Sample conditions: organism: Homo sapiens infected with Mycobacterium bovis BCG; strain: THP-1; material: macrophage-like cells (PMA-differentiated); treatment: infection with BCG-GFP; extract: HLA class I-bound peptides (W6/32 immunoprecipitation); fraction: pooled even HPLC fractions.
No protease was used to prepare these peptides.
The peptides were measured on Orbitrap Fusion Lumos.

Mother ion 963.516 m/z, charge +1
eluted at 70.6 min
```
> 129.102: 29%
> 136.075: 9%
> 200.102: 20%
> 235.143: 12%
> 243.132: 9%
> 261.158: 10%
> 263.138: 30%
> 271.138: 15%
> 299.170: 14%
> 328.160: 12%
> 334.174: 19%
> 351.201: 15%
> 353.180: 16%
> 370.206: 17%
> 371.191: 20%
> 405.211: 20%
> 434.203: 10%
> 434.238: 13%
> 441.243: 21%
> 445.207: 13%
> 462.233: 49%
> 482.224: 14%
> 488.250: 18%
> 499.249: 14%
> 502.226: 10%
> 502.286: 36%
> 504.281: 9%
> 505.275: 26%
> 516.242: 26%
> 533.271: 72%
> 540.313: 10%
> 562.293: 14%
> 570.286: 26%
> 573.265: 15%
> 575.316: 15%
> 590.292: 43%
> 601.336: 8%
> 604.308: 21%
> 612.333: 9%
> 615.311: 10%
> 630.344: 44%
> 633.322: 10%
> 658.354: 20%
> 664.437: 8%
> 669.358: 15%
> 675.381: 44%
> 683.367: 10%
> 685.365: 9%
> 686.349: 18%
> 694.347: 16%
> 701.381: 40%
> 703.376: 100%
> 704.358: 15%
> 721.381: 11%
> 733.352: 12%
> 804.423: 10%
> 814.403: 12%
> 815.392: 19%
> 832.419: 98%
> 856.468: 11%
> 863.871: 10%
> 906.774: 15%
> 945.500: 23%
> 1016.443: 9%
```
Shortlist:
  YVAQAGLEL: confident
Chemical formula: C44H70N10O14 | Matched intensity: 68% | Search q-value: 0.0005 | Observed mass: 962.509 Da | Order not fixed by the main ion series: Y1-V2
Fragment assignments: Y immonium (136.075), internal AQ (200.102), a2 (235.143), y2-H2O (243.132), b2 (263.138), internal AQA (271.138), internal VAQ (299.170), internal AQAG (328.160), b3 (334.174), internal VAQA (370.206), internal AGLE (371.191), a4 (434.238), b4-NH3 (445.207), b4 (462.233), y5 (502.286), a5 (505.275), b5-NH3 (516.242), b5 (533.271), a6 (562.293), b6-NH3 (573.265), b6 (590.292), y6-H2O (612.333), y6 (630.344), a7 (675.381), y7-H2O (683.367), b7-H2O (685.365), b7-NH3 (686.349), y7 (701.381), b7 (703.376), a8 (804.423), b8-H2O (814.403), b8-NH3 (815.392), b8 (832.419), p-H2O (945.500)